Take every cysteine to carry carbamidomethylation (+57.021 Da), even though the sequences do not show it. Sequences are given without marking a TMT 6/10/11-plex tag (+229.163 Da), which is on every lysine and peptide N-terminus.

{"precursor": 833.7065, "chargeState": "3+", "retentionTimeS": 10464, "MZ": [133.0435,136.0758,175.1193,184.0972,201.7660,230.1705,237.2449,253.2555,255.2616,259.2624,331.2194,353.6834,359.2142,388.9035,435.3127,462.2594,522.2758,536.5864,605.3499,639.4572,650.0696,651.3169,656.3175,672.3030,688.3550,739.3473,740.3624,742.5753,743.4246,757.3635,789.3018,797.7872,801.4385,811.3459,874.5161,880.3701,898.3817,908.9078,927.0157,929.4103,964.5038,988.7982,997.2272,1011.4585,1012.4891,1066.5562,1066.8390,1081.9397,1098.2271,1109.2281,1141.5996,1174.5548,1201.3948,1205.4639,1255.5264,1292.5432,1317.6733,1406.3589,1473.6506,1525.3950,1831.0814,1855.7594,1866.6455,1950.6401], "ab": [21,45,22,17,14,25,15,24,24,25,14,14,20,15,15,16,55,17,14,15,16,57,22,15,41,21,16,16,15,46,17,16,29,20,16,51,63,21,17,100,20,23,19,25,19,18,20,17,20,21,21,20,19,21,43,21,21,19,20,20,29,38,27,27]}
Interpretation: EYECSLEDALMGDTGGYFGR (confidence 99%)
Precursor error: +1.8 ppm | Bond coverage: 11 of 19 | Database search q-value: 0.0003 | Protein: Annexin (MGAL_10B044679, A0A8B6DAC4) | Protein positions: 118-137 | Taxon: Mytilus galloprovincialis | Precursor neutral mass: 2498.098 Da | Residues whose order the peaks leave open: E7-D8, A9-M11, G12-D13, G15-G19
Fragment assignments: 133.0435: imm. C(cam), 136.0758: imm. Y, 175.1193: y1, 230.1705: tag ion, 331.2194: a1, 359.2142: b1, 522.2758: b2, 651.3169: b3, 656.3175: y6, 739.3473: y7-H2O, 757.3635: y7, 811.3459: b4, 880.3701: b5-H2O, 898.3817: b5, 929.4103: y9, 1011.4585: b6, 1255.5264: b8

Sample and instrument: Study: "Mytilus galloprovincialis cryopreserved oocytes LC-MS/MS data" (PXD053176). Sample source (organism): Mytilus galloprovincialis. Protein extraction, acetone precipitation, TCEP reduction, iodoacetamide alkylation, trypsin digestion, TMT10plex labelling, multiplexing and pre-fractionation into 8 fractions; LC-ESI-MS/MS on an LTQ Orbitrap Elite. Conditions of this sample: material: oocytes; multiplexed conditions: seawater control, DMSO 1.5 M, ethylene glycol 1.5 M, each cryoprotectant with flash freezing or monitored slow freezing; fraction: 3. Proteins were proteolysed with trypsin. MS/MS acquired on LTQ Orbitrap Elite.